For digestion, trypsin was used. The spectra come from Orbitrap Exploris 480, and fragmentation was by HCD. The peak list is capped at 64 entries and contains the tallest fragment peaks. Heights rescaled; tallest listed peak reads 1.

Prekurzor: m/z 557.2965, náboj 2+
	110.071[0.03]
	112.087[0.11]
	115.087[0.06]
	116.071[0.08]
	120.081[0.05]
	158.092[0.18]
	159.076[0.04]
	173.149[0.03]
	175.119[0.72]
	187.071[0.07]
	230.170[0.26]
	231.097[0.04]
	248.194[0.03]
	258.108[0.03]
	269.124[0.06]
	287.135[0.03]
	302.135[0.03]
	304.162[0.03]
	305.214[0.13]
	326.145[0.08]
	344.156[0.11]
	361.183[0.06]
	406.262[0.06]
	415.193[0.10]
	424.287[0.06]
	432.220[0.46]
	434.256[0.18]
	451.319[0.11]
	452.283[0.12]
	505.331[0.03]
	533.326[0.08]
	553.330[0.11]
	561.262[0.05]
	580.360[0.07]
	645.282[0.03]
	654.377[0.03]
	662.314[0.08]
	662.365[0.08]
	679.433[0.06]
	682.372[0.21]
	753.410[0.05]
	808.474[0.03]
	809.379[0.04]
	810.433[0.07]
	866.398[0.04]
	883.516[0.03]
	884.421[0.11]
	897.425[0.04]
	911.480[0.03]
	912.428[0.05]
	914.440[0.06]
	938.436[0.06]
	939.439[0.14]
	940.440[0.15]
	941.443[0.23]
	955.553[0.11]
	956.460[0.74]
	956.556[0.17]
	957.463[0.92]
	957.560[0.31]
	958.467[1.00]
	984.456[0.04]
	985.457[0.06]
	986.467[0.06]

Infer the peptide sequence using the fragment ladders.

The precursor at m/z 557.2965 with charge 2+ has a neutral mass of 1112.578 Da.

y ladder, starting at 19.018 for water plus a proton, read from the C-terminus:
y1 175.119: +156.101 = R
y2 304.162: +129.043 = E
y3 361.183: +57.021 = G
y4 432.220: +71.037 = A
y5 561.262: +129.042 = E
y6 662.314: +101.052 = T
MH+ minus the last y ion: 451.27 = F with the terminal +304.21

b-ion ladder, read starting at the N-terminus, from a single proton (1.007):
b1 452.283: +451.276 = F with the terminal +304.21
b2 553.330: +101.047 = T
b3 682.372: +129.042 = E
b4 753.410: +71.038 = A
b5 810.433: +57.023 = G
From the last b ion to the whole peptide (MH+, less water): 285.14 = a gap that fits E + R, or V + W (order open)

With a calculated mass of 1112.579 Da, [+304.2071]-FTEAGER is the matched peptide.

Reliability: 0.99
Marked peaks: 175.119 -> y1 +R | 304.162 -> y2 +E | 361.183 -> y3 +G | 432.220 -> y4 +A | 561.262 -> y5 +E | 662.314 -> y6 +T | 452.283 -> b1 +[+304.2071]-F | 553.330 -> b2 +T | 682.372 -> b3 +E | 753.410 -> b4 +A | 810.433 -> b5 +G | 158.092 -> y1-NH3 | 287.135 -> y2-NH3 | 344.156 -> y3-NH3 | 415.193 -> y4-NH3 | 645.282 -> y6-NH3 | 424.287 -> a1 | 654.377 -> a3 | 258.108 -> int. EAG | 302.135 -> int. TEA | 112.087 -> imm(R-NH3) | 120.081 -> imm(F) | 305.214 -> whole tag